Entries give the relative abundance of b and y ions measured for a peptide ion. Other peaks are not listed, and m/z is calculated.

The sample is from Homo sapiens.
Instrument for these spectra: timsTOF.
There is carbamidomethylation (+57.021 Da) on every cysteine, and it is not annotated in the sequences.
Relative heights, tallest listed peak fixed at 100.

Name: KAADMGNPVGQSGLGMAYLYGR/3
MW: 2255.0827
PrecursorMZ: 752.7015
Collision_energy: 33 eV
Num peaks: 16
437.218 46 y7 2+
508.288 100 y4
535.258 96 b11 2+
594.298 88 y11 2+
607.285 60 b13 2+
688.308 10 b7
692.338 85 b15 2+
742.388 77 y6
757.858 66 b16 2+
873.429 36 y7
931.450 54 b19 2+
941.451 65 b10
1012.982 82 b20 2+
1041.493 9 b21 2+
1069.510 52 b11
1187.588 71 y11

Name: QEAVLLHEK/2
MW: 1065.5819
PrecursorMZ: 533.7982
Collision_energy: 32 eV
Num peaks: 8
329.146 32 b3
413.214 57 y3
526.298 100 y4
639.382 94 y5
738.451 92 y6
809.488 22 y7
920.484 27 b8
938.531 79 y8

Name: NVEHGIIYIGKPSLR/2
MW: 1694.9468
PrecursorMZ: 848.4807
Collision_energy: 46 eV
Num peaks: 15
343.161 48 b3
472.288 52 y4
480.220 30 b4
537.242 40 b5
600.383 19 y5
650.326 41 b6
657.404 44 y6
763.410 100 b7
770.488 40 y7
926.473 32 b8
933.552 25 y8
1039.557 48 b9
1046.636 75 y9
1159.720 6 y10
1216.741 58 y11

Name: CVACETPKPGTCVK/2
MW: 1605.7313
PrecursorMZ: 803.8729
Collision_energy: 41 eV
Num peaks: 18
260.106 76 b2
331.143 80 b3
406.212 98 y3
491.174 84 b4
507.260 49 y4
564.281 66 y5
620.217 41 b5
661.334 100 y6
721.264 54 b6
789.429 62 y7
818.317 42 b7
886.482 52 y8
946.412 23 b8
987.529 47 y9
1043.465 34 b9
1201.534 46 b11
1276.602 20 y11
1347.640 82 y12

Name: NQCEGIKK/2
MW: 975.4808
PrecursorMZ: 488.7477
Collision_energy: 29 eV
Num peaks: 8
243.109 100 b2
275.208 87 y2
445.313 38 y4
574.356 62 y5
589.203 61 b5
734.387 41 y6
830.383 45 b7
862.445 42 y7

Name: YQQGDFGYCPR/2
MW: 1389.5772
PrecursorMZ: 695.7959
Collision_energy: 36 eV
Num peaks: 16
272.172 37 y2
292.129 33 b2
420.188 8 b3
432.202 49 y3
477.209 13 b4
592.236 8 b5
595.266 19 y4
652.287 100 y5
739.305 12 b6
796.326 18 b7
799.356 65 y6
914.383 21 y7
959.389 12 b8
971.404 67 y8
1099.463 97 y9
1227.521 10 y10